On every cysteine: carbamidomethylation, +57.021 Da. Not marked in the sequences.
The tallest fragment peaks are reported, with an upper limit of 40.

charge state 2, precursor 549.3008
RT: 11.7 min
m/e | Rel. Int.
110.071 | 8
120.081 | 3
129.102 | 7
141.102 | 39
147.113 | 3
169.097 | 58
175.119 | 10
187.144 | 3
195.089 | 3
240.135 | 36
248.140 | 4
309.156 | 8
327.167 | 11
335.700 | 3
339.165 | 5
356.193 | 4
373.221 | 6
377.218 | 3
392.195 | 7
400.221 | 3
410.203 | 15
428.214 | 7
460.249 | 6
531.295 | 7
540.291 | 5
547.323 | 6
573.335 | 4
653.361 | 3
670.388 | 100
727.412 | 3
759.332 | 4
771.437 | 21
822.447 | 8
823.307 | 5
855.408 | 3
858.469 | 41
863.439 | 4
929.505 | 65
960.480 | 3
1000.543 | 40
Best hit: PAASTPLSPTR
Conf.: firm, 99%
Molecular formula: C47H80N14O16 | Intensity explained: 85% | Neutral mass: 1096.587 Da
Peak identities: 670.39: y6, 929.51: y9, 169.10: b2, 858.47: y8, 1000.54: y10, 141.10: a2, 240.14: b3, 771.44: y7, 410.20: b5-H2O, 327.17: b4, 175.12: y1, 309.16: b4-H2O, 428.21: b5, 373.22: y3, 460.25: y4, 540.29: p-H2O^2+, 573.34: y5, 356.19: y3-NH3, 400.22: a5, 335.70: y6^2+, 653.36: y6-NH3, 377.22: y7-H2O^2+

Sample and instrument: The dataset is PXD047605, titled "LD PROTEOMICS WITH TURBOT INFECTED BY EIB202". The specimen is from Scophthalmus maximus. Experimental condition: material: liver lipid droplets; time: 48 hours post-injection; treatment: PBS injection (control). Protease used: trypsin. Instrument used: Q Exactive HF. Fragmentation used: HCD.